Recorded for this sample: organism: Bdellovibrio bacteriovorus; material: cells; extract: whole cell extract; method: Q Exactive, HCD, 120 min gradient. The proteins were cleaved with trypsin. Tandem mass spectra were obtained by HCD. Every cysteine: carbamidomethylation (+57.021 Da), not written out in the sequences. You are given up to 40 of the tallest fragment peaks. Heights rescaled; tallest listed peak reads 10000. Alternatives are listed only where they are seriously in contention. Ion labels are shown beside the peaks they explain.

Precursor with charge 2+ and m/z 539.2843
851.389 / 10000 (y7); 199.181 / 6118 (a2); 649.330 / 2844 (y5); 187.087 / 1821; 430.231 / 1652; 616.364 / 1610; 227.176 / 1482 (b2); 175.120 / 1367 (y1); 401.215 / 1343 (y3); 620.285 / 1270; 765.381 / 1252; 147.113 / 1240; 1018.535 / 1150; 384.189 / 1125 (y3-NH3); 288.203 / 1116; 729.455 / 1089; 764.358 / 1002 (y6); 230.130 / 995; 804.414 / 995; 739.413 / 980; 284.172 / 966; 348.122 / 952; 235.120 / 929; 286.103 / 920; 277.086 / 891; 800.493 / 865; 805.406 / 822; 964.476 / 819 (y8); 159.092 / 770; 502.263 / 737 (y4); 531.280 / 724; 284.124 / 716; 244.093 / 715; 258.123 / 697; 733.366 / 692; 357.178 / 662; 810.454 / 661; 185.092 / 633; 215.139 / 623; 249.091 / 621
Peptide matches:
1. LISDFTPER - secure
Mods: none; Theoretical neutral mass: 1076.5502 Da; Mass error: +3.5 ppm; Bond coverage: 7 of 8; Measured neutral mass: 1076.554 Da; Residues the ladder does not order: P7-E8